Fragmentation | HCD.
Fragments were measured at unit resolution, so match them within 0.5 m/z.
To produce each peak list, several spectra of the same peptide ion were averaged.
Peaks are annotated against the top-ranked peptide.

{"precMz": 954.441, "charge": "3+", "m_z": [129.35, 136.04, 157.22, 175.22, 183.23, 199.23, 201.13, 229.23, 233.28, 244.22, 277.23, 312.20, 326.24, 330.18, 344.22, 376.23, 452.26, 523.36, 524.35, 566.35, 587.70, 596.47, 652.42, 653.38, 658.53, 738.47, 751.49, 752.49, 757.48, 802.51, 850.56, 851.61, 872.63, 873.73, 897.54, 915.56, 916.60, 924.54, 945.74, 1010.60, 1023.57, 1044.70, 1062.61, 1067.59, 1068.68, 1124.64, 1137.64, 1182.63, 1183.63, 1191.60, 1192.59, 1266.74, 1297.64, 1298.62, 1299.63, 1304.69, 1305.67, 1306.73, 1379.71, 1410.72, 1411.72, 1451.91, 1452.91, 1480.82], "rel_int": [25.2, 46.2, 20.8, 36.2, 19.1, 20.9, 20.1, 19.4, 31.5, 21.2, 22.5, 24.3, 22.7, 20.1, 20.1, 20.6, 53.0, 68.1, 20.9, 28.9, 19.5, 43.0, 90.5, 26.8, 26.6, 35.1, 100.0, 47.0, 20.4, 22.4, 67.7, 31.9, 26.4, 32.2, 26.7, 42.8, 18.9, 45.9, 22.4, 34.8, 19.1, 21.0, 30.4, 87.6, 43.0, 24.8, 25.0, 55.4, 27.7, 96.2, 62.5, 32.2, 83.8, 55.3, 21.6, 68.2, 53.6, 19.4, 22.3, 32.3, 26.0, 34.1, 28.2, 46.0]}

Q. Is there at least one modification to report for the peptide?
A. Yes, the peptide has carbamidomethylation on C17.

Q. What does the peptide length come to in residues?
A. Residues: 25.

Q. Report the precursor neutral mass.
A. 2860.301 Da, found by subtracting 1.00728 from the m/z and multiplying the difference by 3.

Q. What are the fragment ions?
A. y1 175.22 | y4 452.26 | y5 523.36 | y6 652.42 | y7 751.49 | y7^2 376.23 | y8 850.56 | y9 1010.60 | y10 1067.59 | y11 1182.63 | y12 1297.64 | y13 1410.72 | b2 277.23 | b6 757.48 | b8 915.56 | b9 1062.61 | b10 1191.60 | b10^2 596.47 | b11 1304.69 | b12 1451.91 | y1-H2O 157.22 | b8-H2O 897.54 | immonium Y 136.04 | y5+i 524.35 | y6+i 653.38 | y7+i 752.49 | y8+i 851.61 | b8+i 916.60 | y10+i 1068.68 | y11+i 1183.63 | b10+i 1192.59 | y12+i 1298.62 | b11+i 1305.67 | y13+i 1411.72 | b12+i 1452.91

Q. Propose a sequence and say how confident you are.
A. {"YLLHDDGTFELFLDDGC[+57.0215]VVEAGGYR": 0.99}

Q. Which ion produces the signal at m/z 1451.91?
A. You are looking at b12 at m/z 1451.91, which corresponds to the first 12 residues (YLLHDDGTFELF), charge 1+.